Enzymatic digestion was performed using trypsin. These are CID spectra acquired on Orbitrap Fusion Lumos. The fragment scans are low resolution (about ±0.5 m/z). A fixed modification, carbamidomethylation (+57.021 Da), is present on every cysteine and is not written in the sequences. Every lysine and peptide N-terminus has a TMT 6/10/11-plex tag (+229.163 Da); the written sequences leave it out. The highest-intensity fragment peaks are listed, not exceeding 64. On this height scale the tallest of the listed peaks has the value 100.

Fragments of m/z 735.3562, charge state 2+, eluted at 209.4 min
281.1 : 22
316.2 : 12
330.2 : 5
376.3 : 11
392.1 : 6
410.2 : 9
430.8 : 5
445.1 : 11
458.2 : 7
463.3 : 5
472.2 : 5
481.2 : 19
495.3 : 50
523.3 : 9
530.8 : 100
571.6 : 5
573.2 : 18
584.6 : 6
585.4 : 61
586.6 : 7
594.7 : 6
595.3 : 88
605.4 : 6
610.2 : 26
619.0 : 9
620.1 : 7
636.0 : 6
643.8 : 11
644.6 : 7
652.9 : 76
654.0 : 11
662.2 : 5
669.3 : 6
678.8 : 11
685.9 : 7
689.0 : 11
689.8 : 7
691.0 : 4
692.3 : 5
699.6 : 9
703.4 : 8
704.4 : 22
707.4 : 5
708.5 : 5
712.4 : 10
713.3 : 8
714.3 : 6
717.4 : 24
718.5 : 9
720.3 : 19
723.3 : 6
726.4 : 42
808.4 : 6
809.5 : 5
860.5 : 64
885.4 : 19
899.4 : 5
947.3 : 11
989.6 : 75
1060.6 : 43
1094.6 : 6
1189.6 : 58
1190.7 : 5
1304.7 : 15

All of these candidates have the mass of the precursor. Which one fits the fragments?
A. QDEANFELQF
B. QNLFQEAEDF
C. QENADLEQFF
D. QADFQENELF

QNLFQEAEDF, choice B. b and y ions that find a matching peak: 1 for A, 12 for B, 1 for C and 2 for D.

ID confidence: confident, 99%
Annotation: {"281.1": "y2", "330.2": "a1", "392.1": "y3-18", "410.2": "y3", "463.3": "y4-18", "472.2": "b2", "481.2": "y4", "585.4": "b3", "610.2": "y5", "704.4": "a4", "720.3": "y6-18", "726.4": "parent-18^2+", "860.5": "b5", "885.4": "y7", "989.6": "b6", "1060.6": "b7", "1094.6": "y9-18", "1189.6": "b8", "1190.7": "b8 13C", "1304.7": "b9"}